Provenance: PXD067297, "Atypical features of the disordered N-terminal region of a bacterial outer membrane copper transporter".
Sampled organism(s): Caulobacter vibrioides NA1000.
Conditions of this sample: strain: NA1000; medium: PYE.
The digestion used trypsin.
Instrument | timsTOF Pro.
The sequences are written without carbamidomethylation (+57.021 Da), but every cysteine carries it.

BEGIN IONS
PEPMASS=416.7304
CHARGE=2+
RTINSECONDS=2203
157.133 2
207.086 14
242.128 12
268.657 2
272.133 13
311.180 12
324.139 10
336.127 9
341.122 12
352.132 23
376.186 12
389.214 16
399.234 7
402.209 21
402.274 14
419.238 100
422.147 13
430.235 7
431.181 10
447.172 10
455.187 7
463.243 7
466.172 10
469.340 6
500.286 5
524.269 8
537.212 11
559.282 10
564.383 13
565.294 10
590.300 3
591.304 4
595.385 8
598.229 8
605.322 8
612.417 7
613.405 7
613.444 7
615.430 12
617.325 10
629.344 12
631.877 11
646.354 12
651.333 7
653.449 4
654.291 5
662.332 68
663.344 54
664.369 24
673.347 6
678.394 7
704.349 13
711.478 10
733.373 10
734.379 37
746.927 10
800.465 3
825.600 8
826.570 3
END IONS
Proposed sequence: VAGWPFR [90%]
Formula: C41H57N11O8
Monoisotopic mass: 831.4392 Da
Mass error: +8.5 ppm
Intensity explained: 26%
Cleavages seen: 4 of 6
Organism: Caulobacter vibrioides
Order taken from the database: P5-R7
Explained peaks: {"y3": 419.24, "y4": 605.32, "y5": 662.33, "y6": 733.37, "y3-NH3": 402.21}